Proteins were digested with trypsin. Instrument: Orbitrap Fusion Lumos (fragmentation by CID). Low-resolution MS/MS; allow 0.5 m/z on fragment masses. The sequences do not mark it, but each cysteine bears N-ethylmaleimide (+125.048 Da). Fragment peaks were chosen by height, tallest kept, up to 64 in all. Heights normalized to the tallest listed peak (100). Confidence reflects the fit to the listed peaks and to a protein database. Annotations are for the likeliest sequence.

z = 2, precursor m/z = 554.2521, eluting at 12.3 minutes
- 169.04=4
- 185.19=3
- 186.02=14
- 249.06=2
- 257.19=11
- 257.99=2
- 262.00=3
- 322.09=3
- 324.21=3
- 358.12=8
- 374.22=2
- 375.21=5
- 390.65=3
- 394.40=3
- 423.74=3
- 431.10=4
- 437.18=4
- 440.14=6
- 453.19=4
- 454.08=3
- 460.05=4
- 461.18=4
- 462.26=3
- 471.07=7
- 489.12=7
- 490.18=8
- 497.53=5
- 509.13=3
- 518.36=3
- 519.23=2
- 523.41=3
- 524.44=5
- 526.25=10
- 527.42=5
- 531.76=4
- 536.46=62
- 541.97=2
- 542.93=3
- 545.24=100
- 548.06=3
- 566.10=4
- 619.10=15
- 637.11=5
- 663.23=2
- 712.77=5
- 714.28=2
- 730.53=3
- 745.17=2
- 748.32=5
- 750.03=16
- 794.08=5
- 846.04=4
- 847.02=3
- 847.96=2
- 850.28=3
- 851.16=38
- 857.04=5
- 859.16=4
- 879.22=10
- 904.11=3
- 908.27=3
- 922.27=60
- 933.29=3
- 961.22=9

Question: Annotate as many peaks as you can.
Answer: {"169.04": "b(2)-17", "186.02": "b(2)", "257.19": "b(3)", "262.00": "y(2)", "375.21": "y(3)", "471.07": "b(5)-18", "489.12": "b(5)", "490.18": "y(4)", "545.24": "p-18^2", "619.10": "y(5)", "750.03": "y(6)", "851.16": "y(7)", "922.27": "y(8)", "961.22": "b(9)"}

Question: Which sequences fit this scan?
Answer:
1) GQATMEDLDK	very strong, 99%

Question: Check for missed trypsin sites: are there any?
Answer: Missed cleavages: none.

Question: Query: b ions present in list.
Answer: b2, b3, b5 and b9.

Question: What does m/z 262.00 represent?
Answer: At m/z 262.00: y(2), corresponding to the last 2 residues (DK), charge 1+.

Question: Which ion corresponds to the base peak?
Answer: The ion p-18^2 accounts for m/z 545.24: the whole peptide after loss of water.